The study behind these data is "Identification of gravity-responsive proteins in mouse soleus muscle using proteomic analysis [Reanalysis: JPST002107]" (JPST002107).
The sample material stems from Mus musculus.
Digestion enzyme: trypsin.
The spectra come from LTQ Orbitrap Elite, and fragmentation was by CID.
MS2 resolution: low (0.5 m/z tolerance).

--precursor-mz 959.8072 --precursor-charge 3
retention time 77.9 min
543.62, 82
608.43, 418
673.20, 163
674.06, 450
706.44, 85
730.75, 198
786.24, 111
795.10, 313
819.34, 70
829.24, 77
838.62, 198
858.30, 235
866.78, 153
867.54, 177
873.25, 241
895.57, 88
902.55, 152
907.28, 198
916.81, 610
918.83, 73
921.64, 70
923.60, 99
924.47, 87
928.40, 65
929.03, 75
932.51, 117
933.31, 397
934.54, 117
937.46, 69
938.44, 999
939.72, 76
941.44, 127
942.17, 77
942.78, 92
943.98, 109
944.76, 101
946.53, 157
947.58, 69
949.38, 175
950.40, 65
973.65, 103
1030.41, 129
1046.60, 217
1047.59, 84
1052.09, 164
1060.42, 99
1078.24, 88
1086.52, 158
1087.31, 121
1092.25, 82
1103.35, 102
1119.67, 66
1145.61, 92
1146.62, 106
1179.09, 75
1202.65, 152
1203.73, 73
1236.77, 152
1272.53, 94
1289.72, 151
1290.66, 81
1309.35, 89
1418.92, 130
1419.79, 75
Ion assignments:
b10^2: 608.43
b6: 673.20
b11^2: 674.06
y6: 706.44
b13^2: 795.10
y7: 819.34
b14^2: 838.62
b15^2: 866.78
b16^2: 916.81
y8: 933.31
b8: 949.38
b8 iso1: 950.40
y9: 1046.60
y9 iso1: 1047.59
b9 or b19^2: 1086.52
y19^2: 1103.35
y10: 1145.61
b20^2: 1179.09
y11: 1202.65
y11 iso1: 1203.73
b21^2: 1236.77
y12: 1289.72
y12 iso1: 1290.66
Matches:
1. TREGNDLYHEMIESGVINLK[Carbamidomethyl]DATSK - 80%
2. TREGNDLYHEMIESGVINLKD[Carbamidomethyl]ATSK - 5%
Protein's organism: Mus musculus; Precursor neutral mass: 2876.400 Da